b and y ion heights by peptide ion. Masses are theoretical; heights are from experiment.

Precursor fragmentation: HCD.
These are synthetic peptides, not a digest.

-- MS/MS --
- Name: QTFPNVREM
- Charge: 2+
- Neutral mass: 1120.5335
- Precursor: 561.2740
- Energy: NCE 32
m/e|I(rel)|Annotation
150.058|30|y(1)
230.114|90|b(2)
373.187|350|y(6)++
377.182|30|b(3)
435.202|90|y(3)
446.721|40|y(7)++
486.749|40|b(8)++
534.270|80|y(4)
648.313|170|y(5)
745.366|999|y(6)
892.435|400|y(7)
993.482|80|y(8)

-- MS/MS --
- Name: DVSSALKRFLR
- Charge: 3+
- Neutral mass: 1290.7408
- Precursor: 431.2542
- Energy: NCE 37
m/e|I(rel)|Annotation
175.119|170|y(1)
215.103|60|b(2)
288.203|20|y(2)
360.237|20|y(5)++
416.779|30|y(6)++
435.271|50|y(3)
452.298|60|y(7)++
495.814|150|y(8)++
539.330|999|y(9)++
588.864|20|y(10)++

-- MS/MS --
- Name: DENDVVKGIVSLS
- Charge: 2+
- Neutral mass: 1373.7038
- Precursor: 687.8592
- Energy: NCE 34
m/e|I(rel)|Annotation
106.050|230|y(1)
219.134|759|y(2)
245.077|919|b(2)
306.166|140|y(3)
359.120|240|b(3)
405.234|60|y(4)
429.204|60|b(8)++
474.147|999|b(4)
573.215|759|b(5)
578.796|30|b(11)++
672.284|370|b(6)
703.435|220|y(7)
800.378|60|b(7)
802.503|210|y(8)
857.400|519|b(8)
901.572|60|y(9)
970.484|519|b(9)
1016.599|50|y(10)
1069.552|160|b(10)
1156.584|150|b(11)

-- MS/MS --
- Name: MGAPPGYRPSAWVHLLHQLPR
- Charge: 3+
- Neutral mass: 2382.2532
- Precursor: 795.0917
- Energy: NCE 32
m/e|I(rel)|Annotation
175.119|78|y(1)
189.069|428|b(2)
260.106|363|b(3)
272.172|221|y(2)
325.690|104|y(5)++
357.159|65|b(4)
385.256|130|y(3)
438.774|65|y(7)++
507.304|415|y(8)++
513.314|246|y(4)
556.838|26|y(9)++
636.303|65|b(12)++
649.878|26|y(10)++
650.373|843|y(5)
685.837|104|b(13)++
754.367|350|b(14)++
763.457|999|y(6)
810.909|182|b(15)++
830.398|39|b(8)
867.451|104|b(16)++
876.541|610|y(7)
935.980|39|b(17)++
965.532|78|y(16)++
1000.010|52|b(18)++
1013.600|376|y(8)
1014.058|753|y(17)++
1056.552|52|b(19)++
1062.584|532|y(18)++
1085.520|78|b(11)
1098.103|52|y(19)++
1126.614|221|y(20)++
1271.599|156|b(12)
1370.667|415|b(13)
1507.726|26|b(14)

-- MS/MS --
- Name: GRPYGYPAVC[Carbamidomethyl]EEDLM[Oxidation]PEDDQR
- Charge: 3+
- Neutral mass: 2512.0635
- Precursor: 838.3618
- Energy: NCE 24
m/e|I(rel)|Annotation
175.119|20|y(1)
214.130|30|b(2)
303.178|120|y(2)
380.167|190|y(6)++
396.195|30|b(7)++
418.204|30|y(3)
431.714|40|b(8)++
453.685|100|y(7)++
481.248|50|b(9)++
510.227|30|y(8)++
533.231|50|y(4)
561.263|40|b(10)++
625.785|50|b(11)++
632.262|20|y(10)++
662.274|30|y(5)
690.306|40|b(12)++
694.331|150|b(6)
747.820|200|b(13)++
759.327|999|y(6)
776.798|30|y(12)++
791.383|20|b(7)
804.362|170|b(14)++
862.421|110|b(8)
877.879|280|b(15)++
906.362|210|y(7)
910.377|40|y(15)++
961.489|160|b(9)
990.927|10|b(17)++
1019.446|60|y(8)
1121.520|30|b(10)
1134.473|70|y(9)
1250.562|30|b(11)
1263.516|40|y(10)
1379.605|30|b(12)
1392.558|20|y(11)
1494.632|50|b(13)
1552.589|30|y(12)
1607.716|30|b(14)
1754.751|40|b(15)

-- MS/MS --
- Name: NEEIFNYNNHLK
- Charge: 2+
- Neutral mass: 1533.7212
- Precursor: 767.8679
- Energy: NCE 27
m/e|I(rel)|Annotation
147.113|70|y(1)
244.093|789|b(2)
260.197|70|y(2)
373.135|999|b(3)
397.256|80|y(3)
486.219|260|b(4)
511.299|70|y(4)
525.262|70|y(8)++
581.804|50|y(9)++
625.342|140|y(5)
633.288|40|b(5)
646.325|130|y(10)++
710.846|50|y(11)++
747.331|20|b(6)
788.405|200|y(6)
902.448|370|y(7)
910.394|20|b(7)
1049.516|769|y(8)
1162.600|260|y(9)
1275.539|20|b(10)
1291.643|160|y(10)
1388.623|20|b(11)

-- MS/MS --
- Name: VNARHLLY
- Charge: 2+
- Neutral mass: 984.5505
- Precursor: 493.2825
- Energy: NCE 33
m/e|I(rel)|Annotation
182.081|220|y(1)
214.119|70|b(2)
285.156|10|b(3)
289.662|230|b(5)++
295.165|170|y(2)
346.204|470|b(6)++
402.746|170|b(7)++
441.257|150|b(4)
443.748|50|y(7)++
545.308|20|y(4)
578.316|999|b(5)
691.400|609|b(6)
701.409|50|y(5)
772.446|170|y(6)
804.484|100|b(7)
886.489|260|y(7)

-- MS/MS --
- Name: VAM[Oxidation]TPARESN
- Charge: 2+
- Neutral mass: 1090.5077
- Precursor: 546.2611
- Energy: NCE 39
m/e|I(rel)|Annotation
171.113|250|b(2)
318.148|40|b(3)
387.691|30|y(7)++
673.326|90|y(6)
774.374|999|y(7)
921.409|50|y(8)
992.447|20|y(9)